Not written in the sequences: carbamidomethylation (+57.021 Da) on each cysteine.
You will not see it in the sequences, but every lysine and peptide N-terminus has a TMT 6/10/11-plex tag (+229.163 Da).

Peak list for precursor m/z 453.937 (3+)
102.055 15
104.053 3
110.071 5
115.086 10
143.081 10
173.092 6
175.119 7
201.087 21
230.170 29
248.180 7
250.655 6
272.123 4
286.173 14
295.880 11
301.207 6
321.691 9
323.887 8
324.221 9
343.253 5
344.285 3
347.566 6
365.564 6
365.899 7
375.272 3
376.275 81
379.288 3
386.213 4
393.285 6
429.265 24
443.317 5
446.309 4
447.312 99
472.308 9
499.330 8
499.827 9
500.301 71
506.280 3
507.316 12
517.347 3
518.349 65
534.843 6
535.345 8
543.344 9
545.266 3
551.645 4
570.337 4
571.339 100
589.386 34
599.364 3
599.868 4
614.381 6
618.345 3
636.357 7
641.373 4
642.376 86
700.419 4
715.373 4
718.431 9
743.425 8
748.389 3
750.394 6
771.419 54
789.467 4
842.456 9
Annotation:
mz,ion
376.275,y1
447.312,y2
518.349,y3
589.386,y4
718.431,y5
789.467,y6
301.207,b1
429.265,b2
500.301,b3
571.339,b4
642.376,b5
771.419,b6
842.456,b7
700.419,y5-H2O
472.308,a3
543.344,a4
614.381,a5
743.425,a6
115.086,AA-CO internal
143.081,AA internal
173.092,AE-CO internal
201.087,AE internal
272.123,AAE internal
102.055,imm E
230.170,intact tag
Proposed sequence: AQAAAEAAAK
Conf.: 99%
Lower-ranked matches: none close
PTMs: only the fixed ones
Formula: C53[13C]8H104N14[15N]2O18
Share of listed intensity explained: 78%
Species: Chaetomium thermophilum
Order not shown by the fragments: none

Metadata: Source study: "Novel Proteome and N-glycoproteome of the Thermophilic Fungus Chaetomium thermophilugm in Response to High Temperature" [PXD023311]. Derived from Thermochaetoides thermophila. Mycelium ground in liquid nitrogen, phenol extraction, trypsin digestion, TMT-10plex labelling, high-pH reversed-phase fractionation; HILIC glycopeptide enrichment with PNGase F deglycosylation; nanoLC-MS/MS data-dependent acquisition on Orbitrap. Sample details: strain: CGMCC 3.17990; material: mycelium; medium: CCM medium; time: 3 days growth; temperature: 30, 50 and 55 °C mixed in one TMT set; fraction: 16. Cleavage enzyme: trypsin. Spectra from Q Exactive Plus, fragmentation method HCD.